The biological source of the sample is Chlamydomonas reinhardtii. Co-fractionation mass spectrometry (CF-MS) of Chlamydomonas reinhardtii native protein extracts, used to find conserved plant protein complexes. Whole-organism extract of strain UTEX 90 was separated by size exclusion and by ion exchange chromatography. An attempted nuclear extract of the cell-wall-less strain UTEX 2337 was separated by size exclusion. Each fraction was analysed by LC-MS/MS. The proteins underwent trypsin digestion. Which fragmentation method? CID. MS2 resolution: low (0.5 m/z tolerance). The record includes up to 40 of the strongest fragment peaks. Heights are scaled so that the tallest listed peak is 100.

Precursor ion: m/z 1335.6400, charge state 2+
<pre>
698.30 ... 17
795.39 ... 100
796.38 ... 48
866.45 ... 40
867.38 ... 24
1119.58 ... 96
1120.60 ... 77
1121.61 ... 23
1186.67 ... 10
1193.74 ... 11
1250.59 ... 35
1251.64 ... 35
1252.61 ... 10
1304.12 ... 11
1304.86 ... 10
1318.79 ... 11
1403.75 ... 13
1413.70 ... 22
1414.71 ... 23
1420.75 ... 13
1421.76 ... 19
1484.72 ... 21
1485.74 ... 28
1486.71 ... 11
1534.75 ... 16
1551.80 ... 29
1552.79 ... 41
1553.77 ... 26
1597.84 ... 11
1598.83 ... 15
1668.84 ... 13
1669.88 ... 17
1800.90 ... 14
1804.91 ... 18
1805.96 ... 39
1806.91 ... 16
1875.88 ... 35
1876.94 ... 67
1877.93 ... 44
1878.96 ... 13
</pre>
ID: SVVVGGMPGAM[+15.9949]ALAYMPGVAPPPSSHSS [65%]; SVVVGGM[+15.9949]PGAMALAYMPGVAPPPSSHSS [25%]
Source protein: Uncharacterized protein (CHLRE_07g352000v5, A0A2K3DLE7) | Position in protein: 426-453 | Observed mass: 2669.265 Da
Peak labels (top candidate):
795.39 → y8
1119.58 → y12
1120.60 → y12 M+1
796.38 → y8 M+1
866.45 → y9
1250.59 → y13
1875.88 → b20
1551.80 → b16
867.38 → y9 M+1
1414.71 → y14 M+1
1413.70 → y14
1484.72 → y15
1804.91 → b19
698.30 → y7
1420.75 → b15
1668.84 → y17
1597.84 → y16
1186.67 → b13